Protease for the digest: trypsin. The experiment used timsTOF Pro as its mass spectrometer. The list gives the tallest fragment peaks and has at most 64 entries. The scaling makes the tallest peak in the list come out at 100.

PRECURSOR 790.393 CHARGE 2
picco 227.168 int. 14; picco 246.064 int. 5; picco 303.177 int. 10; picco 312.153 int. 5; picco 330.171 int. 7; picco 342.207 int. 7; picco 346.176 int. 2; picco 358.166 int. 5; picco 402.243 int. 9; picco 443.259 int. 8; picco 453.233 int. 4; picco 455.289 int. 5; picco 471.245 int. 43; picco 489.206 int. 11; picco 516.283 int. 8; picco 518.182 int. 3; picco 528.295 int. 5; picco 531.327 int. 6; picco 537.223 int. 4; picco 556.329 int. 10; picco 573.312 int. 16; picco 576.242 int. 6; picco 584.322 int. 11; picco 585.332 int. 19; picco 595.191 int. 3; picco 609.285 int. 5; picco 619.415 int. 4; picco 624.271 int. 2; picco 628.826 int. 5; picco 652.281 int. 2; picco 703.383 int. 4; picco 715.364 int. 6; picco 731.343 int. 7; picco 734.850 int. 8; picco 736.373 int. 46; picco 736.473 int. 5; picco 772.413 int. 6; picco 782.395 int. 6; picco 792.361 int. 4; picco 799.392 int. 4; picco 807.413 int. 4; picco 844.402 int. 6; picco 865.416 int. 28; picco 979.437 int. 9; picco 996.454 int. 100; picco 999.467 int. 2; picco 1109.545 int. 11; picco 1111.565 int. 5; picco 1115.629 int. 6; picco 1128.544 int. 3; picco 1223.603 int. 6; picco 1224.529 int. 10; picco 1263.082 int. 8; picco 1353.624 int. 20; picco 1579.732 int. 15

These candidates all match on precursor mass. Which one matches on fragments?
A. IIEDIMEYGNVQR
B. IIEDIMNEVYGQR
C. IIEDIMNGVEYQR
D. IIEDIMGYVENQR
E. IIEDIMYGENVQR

A, IIEDIMEYGNVQR.

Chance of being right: 0.99
Peaks accounted for: 303.177 y_2 | 402.243 y_3 | 453.233 b_4-H2O | 471.245 b_4 | 516.283 y_4 | 556.329 a_5 | 573.312 y_5 | 584.322 b_5 | 715.364 b_6 | 736.373 y_6 | 844.402 b_7 | 865.416 y_7 | 979.437 y_8-NH3 | 996.454 y_8 | 1109.545 y_9 | 1353.624 y_11